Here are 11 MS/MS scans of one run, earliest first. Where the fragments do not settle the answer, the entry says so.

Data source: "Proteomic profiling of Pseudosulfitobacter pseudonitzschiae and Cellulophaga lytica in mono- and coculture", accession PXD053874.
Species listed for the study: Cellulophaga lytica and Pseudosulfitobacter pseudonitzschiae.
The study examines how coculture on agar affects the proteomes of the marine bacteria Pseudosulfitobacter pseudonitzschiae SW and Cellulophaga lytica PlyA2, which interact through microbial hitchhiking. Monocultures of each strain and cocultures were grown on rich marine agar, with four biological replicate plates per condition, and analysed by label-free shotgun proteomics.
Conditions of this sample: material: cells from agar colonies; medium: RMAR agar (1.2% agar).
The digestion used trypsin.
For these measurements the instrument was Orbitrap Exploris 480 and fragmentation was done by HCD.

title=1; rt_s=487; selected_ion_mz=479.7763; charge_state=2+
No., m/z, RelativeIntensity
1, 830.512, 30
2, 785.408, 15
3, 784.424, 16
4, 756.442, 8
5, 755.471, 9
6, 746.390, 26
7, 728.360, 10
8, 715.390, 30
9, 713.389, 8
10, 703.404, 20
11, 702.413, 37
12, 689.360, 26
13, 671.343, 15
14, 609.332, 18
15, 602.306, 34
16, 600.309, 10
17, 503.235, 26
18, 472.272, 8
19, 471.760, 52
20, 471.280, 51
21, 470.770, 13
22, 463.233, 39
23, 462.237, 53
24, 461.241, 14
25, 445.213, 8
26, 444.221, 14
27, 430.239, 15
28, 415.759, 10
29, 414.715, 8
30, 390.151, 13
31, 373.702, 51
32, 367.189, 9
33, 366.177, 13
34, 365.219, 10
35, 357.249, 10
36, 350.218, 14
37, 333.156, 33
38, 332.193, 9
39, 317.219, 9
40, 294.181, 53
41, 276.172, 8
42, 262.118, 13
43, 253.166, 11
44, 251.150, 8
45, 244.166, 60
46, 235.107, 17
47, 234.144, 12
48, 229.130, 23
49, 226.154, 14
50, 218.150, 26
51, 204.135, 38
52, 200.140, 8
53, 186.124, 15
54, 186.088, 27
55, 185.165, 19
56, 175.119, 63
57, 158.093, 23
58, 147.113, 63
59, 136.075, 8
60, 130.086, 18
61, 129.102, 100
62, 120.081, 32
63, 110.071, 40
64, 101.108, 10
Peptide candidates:
- LRSNEAIR (confidence 0.25)
- KEADRALR (confidence 0.20)
The fragments do not clearly separate these candidates.
Assignments, taking the likeliest candidate: 158.09 [y1-NH3+], 175.12 [y1+], 253.17 [b2-NH3+], 414.72 [y7-NH3++], 470.77 [p-H2O++], 600.31 [b5+], 671.34 [b6+], 689.36 [y6+], 784.42 [b7+]
Another precursor seems to contribute: KKGNTLLGK/2 at m/z 479.81, with 147.11 [y1+], 204.14 [y2+], 317.22 [y3+], 702.41 [y7+], 755.47 [b7+], 830.51 [y8+]

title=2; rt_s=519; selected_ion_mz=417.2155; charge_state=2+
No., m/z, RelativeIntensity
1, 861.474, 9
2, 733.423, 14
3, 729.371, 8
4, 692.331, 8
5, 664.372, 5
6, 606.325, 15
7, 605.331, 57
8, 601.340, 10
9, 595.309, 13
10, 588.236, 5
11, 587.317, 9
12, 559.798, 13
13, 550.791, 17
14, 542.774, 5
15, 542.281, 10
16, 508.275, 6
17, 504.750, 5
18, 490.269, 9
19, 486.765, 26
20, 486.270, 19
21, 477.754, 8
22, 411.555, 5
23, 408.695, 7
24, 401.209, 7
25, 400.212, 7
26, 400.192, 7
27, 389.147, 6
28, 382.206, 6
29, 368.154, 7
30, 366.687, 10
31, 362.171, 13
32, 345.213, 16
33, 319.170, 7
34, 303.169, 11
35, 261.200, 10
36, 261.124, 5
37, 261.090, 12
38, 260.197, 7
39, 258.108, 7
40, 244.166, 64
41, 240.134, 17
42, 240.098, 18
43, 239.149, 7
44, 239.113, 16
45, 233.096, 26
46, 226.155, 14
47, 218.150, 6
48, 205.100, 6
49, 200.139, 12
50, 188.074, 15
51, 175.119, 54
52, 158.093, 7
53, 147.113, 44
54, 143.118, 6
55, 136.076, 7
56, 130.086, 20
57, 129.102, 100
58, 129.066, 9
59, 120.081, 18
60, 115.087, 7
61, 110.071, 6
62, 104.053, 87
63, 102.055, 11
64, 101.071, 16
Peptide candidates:
- HTSYTPK (confidence 0.45)
- THSDFVK (confidence 0.40)
The fragments do not clearly separate these candidates.
Assignments, taking the likeliest candidate: 110.07 [imm H], 129.10 [y1-H2O+], 130.09 [y1-NH3+], 136.08 [imm Y], 147.11 [y1+], 226.16 [y2-H2O+], 239.11 [b2+], 244.17 [y2+], 345.21 [y3+], 362.17 [YTP internal], 408.70 [p-NH3++], 490.27 [y4-H2O+], 508.28 [y4+], 595.31 [y5+]

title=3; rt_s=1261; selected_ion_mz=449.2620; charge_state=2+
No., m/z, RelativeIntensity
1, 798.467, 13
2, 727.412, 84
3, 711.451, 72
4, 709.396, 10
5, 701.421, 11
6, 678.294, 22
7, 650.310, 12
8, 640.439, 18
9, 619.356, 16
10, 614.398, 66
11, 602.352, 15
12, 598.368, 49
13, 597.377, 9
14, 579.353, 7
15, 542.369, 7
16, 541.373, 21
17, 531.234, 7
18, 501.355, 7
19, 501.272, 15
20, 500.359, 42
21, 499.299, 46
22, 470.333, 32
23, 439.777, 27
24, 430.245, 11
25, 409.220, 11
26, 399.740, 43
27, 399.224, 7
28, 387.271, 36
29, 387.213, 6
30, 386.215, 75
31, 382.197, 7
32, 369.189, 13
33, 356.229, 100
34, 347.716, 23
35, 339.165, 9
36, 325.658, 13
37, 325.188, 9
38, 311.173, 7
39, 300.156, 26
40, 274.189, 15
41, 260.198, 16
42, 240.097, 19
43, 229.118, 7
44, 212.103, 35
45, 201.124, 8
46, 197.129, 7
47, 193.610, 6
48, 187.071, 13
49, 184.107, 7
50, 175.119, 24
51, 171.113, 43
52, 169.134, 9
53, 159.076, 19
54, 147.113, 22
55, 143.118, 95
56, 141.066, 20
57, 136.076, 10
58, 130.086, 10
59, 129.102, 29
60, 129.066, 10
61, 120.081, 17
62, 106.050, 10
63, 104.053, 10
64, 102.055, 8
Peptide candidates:
- GIEVIPNR (confidence 0.85)
Calculated mass: 896.5080 Da
Assignments: 102.06 [imm E], 143.12 [a2+], 171.11 [b2+], 175.12 [y1+], 300.16 [b3+], 325.19 [IPN internal], 369.19 [y3-NH3+], 386.22 [y3+], 399.22 [b4+], 499.30 [y4+], 598.37 [y5+], 709.40 [y6-H2O+], 727.41 [y6+]
Another precursor seems to contribute: ADPNILVR/2 at m/z 449.26, with 187.07 [b2+], 274.19 [y2+], 387.27 [y3+], 500.36 [y4+], 614.40 [y5+], 711.45 [y6+]

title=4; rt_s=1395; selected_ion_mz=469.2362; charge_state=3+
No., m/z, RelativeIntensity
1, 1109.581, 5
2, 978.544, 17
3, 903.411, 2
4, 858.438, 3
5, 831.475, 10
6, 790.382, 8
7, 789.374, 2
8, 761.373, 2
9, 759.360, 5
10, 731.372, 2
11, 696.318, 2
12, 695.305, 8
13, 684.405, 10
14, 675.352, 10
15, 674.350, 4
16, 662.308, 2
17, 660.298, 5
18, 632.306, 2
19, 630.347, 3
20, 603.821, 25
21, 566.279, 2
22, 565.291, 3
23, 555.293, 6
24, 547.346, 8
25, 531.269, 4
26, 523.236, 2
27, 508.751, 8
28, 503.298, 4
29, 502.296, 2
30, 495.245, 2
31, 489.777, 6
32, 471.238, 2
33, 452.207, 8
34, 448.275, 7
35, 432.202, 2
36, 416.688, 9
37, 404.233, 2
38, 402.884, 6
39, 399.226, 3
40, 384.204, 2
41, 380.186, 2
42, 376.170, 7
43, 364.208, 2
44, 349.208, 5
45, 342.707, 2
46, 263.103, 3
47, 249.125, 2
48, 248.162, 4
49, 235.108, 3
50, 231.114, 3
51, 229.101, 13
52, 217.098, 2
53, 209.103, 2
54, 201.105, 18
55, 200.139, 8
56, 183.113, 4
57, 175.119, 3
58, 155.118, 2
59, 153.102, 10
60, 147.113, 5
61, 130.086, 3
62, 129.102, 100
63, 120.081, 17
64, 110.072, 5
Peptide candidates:
- EFILAHENYNR (confidence 0.90)
Calculated mass: 1404.6786 Da
Assignments: 110.07 [imm H], 120.08 [imm F], 175.12 [y1+], 249.13 [a2+], 416.69 [y6++], 452.21 [y7++], 508.75 [y8++], 565.29 [y9++], 695.31 [y5+], 903.41 [y7+]
Another precursor seems to contribute: AKPMFFHVVTTK/3 at m/z 469.26, with 147.11 [y1+], 200.14 [b2+], 248.16 [y2+], 349.21 [y3+], 448.28 [y4+], 547.35 [y5+], 684.41 [y6+], 831.48 [y7+], 978.54 [y8+], 1109.58 [y9+]

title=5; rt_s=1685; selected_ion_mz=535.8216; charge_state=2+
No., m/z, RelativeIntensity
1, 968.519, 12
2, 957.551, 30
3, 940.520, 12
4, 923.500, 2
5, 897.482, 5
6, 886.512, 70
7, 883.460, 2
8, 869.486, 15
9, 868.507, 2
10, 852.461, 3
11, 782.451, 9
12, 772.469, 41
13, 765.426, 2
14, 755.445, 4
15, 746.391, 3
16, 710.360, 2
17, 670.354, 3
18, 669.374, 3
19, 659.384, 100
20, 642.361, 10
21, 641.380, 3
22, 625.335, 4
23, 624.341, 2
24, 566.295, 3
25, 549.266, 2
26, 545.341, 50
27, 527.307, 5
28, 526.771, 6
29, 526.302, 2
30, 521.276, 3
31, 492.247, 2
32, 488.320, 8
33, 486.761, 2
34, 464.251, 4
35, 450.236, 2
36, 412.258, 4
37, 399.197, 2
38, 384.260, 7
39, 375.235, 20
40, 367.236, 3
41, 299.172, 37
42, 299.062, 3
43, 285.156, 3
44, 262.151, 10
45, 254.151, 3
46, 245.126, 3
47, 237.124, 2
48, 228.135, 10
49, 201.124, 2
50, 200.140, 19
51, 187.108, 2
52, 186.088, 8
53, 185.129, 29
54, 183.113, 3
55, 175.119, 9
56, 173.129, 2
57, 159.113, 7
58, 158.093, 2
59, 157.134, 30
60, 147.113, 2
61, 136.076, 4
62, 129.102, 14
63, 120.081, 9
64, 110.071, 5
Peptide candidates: unidentified

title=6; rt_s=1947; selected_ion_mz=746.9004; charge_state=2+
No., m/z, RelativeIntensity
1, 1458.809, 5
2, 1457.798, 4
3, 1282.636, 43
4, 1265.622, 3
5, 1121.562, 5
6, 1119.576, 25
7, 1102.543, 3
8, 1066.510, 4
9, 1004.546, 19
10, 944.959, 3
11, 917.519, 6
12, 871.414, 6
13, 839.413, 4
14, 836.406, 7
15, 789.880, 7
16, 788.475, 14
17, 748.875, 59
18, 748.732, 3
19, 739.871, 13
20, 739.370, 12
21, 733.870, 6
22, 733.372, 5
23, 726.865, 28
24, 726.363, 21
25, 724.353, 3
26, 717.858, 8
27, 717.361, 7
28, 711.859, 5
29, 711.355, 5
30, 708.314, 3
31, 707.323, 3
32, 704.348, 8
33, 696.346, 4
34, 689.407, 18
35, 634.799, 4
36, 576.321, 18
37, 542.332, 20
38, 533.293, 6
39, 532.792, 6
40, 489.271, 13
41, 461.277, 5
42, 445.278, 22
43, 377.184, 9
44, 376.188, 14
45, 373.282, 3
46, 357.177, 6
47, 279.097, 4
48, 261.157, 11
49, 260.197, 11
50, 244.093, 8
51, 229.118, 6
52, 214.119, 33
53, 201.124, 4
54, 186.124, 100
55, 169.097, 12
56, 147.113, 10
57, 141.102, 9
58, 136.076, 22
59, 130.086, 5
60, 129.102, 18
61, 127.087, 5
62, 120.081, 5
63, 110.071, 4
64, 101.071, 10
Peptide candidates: unidentified

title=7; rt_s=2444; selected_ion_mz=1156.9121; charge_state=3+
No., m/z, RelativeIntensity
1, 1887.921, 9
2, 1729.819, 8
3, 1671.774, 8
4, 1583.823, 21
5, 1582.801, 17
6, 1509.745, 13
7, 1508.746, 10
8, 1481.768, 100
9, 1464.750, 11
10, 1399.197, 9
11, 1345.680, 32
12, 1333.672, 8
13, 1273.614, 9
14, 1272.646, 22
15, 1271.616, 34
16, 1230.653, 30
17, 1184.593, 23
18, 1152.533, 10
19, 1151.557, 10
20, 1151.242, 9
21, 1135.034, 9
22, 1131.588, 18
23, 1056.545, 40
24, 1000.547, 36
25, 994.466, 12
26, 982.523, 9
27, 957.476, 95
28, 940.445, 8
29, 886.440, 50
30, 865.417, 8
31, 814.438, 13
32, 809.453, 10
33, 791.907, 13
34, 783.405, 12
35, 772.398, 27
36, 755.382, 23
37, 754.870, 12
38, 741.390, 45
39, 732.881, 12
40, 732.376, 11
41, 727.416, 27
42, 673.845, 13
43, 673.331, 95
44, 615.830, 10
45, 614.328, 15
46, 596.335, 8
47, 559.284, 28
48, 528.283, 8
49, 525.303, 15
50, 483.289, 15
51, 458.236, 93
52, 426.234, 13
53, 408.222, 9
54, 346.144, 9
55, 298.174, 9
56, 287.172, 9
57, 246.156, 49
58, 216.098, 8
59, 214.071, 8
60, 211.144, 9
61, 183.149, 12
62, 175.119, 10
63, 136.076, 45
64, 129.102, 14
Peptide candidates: unassigned

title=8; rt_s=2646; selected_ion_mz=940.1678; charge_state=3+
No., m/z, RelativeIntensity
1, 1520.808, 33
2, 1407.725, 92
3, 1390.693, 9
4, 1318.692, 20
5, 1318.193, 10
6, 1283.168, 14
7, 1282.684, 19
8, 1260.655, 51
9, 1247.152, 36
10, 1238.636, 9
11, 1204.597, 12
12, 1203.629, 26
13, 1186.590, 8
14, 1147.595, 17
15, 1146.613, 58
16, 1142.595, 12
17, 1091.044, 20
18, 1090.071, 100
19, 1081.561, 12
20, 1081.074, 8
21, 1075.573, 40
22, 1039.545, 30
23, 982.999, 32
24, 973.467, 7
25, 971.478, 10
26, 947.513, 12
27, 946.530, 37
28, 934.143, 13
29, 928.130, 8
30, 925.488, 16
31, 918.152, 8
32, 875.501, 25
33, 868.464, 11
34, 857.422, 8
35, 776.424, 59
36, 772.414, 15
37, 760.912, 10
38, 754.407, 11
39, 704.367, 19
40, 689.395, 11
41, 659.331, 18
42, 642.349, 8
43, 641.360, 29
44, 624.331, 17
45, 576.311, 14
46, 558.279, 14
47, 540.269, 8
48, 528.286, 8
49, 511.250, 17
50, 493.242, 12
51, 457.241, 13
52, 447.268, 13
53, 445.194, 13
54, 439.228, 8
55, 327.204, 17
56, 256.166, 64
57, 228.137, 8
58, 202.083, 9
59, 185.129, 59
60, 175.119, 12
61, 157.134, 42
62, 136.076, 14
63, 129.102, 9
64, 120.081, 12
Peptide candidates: no confident match
Several fragments fit a peptide of similar m/z: ALAASNITLDDTLIFNAEAVSLESGKR/3 at m/z 940.49, with 175.12 [y1+], 185.13 [b2+], 256.17 [b3+], 327.20 [b4+], 447.27 [y4+], 576.31 [y5+], 641.36 [b7+], 689.40 [y6+], 776.42 [y7+], 875.50 [y8+], 946.53 [y9+], 1075.57 [y10+], 1146.61 [y11+], 1186.59 [b12+], 1260.66 [y12+], 1407.73 [y13+], 1520.81 [y14+]

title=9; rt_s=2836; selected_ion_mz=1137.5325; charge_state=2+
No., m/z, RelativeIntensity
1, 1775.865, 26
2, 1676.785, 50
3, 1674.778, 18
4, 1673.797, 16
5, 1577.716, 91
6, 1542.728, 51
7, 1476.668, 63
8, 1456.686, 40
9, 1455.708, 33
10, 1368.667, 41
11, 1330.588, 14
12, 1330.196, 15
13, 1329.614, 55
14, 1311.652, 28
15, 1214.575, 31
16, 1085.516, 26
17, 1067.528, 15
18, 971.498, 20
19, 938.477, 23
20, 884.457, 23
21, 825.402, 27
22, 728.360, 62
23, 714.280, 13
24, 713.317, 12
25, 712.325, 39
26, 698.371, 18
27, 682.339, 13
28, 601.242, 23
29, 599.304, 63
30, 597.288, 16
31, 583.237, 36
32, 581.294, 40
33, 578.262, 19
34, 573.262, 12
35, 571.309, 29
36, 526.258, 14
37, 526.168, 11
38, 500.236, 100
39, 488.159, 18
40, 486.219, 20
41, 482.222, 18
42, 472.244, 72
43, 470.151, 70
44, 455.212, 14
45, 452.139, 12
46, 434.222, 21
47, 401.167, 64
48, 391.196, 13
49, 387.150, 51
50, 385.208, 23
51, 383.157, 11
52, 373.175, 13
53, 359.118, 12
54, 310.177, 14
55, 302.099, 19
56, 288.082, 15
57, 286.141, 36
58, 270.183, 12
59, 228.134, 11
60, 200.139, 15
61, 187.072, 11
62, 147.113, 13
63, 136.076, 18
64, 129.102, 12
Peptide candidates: no reliable match
Several fragments fit a peptide of similar m/z: EGGEDLMSSGPFELLDATDYK/2 at m/z 1137.51, with 147.11 [y1+], 187.07 [b2+], 310.18 [y2+], 488.16 [b5+], 597.29 [y5+], 601.24 [b6+], 825.40 [y7+], 938.48 [y8+], 1067.53 [y9+], 1311.65 [y11+], 1368.67 [y12+], 1455.71 [y13+], 1542.73 [y14+]

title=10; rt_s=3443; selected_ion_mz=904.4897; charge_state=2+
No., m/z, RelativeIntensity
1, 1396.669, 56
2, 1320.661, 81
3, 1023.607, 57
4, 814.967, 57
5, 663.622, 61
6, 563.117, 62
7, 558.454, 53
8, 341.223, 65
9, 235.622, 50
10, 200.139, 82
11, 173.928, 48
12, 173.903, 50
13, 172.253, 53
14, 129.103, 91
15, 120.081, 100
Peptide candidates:
- AIRFATQLQFNIEEK (confidence 0.25)
Assignments: 120.08 [imm F], 129.10 [y1-H2O+], 341.22 [b3+], 1320.66 [y11+]

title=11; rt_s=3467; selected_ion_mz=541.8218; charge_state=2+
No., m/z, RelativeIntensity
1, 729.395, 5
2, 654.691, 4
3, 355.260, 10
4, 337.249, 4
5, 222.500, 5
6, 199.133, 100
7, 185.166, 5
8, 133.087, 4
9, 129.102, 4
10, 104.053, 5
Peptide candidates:
- KPKQIDTPR (confidence 0.60)
Assignments: 729.40 [y6+]